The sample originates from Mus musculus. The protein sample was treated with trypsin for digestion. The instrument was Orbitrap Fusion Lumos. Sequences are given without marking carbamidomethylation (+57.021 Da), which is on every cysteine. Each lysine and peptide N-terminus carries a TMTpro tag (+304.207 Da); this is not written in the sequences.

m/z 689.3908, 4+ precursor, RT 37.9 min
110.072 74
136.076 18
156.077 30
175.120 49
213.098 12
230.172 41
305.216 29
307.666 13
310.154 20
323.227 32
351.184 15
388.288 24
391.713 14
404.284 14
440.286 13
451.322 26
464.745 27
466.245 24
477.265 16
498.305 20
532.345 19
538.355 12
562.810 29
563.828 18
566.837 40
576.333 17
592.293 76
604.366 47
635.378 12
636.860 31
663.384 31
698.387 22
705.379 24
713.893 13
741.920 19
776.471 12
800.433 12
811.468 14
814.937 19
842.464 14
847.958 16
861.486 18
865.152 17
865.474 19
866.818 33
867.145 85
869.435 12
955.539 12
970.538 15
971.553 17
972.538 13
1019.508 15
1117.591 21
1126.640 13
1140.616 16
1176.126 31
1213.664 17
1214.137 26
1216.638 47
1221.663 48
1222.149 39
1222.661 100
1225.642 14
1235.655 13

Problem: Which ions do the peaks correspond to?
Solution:
* 136.076 = Y immonium
* 175.120 = y1
* 305.216 = whole tag
* 404.284 = b1
* 466.245 = y3
* 532.345 = b3
* 563.828 = y6^2+
* 636.860 = b9^2+
* 663.384 = b4
* 741.920 = y9^2+
* 776.471 = b5
* 814.937 = b12^2+
* 847.958 = y11^2+
* 1140.616 = y16^2+
* 1176.126 = y17^2+

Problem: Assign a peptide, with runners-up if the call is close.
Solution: VAGMLQRPDQLDKVEQYR, high

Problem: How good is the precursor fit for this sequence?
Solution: The theoretical value, m/z 689.3859, yields a relative error of +7.2 ppm.

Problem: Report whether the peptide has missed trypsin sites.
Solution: Missed cleavage count: 1; located after K13.

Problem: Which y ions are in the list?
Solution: y1, y3, y6, y9, y11, y16 and y17.

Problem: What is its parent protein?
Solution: Exocyst complex component 3 (Exoc3, Q6KAR6), residues 26 to 43; it is shared, with other genes numbering 1.